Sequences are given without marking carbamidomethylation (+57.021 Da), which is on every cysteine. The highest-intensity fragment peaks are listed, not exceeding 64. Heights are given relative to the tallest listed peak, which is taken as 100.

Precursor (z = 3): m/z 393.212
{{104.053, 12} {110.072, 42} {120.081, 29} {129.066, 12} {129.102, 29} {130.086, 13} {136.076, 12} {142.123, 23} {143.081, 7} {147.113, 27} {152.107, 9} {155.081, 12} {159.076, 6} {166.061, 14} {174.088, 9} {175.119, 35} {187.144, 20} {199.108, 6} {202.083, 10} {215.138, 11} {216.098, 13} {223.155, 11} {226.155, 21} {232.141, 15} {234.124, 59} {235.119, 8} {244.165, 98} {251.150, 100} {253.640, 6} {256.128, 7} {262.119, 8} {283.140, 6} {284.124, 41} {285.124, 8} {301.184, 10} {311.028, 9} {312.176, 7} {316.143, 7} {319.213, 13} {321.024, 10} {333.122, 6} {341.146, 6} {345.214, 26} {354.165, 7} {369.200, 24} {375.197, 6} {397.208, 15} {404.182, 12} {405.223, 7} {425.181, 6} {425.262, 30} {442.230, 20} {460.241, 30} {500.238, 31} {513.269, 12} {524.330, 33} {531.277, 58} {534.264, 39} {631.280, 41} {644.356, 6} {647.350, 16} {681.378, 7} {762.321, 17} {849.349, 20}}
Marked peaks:
m/z 147.11: y1 +K
m/z 244.17: y2 +P
m/z 345.21: y3 +T
m/z 460.24: y4 +D
m/z 531.28: y5 +A
m/z 644.36: y6 +L
m/z 251.15: b2 +LH
m/z 405.22: b4 +PG
m/z 534.26: b5 +E
m/z 647.35: b6 +L
m/z 129.10: y1-H2O
m/z 130.09: y1-NH3
m/z 226.16: y2-H2O
m/z 442.23: y4-H2O
m/z 513.27: y5-H2O
m/z 223.16: a2
m/z 284.12: int(PGE)
m/z 397.21: int(PGEL)
m/z 110.07: H immonium
Proposed peptide: LHPGELADTPK (99%)
PTMs: none
Calculated monoisotopic mass: 1176.6139 Da
From protein: Metal-response element-binding transcription factor 2 (Mtf2, Q02395)
Protein positions: 303-313
Organism: Mus musculus
Residues whose order the peaks leave open: L1-H2, P3-G4

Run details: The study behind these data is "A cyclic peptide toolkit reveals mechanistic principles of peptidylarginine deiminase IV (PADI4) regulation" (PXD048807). Sampled organism(s): Mus musculus. Sample details: strain: E14 mouse embryonic stem cells; material: cell lysate; genotype: stable expression of human PADI4; extract: cyclic peptide pull-down. Protease: trypsin. Instrument: Q Exactive (fragmentation by HCD).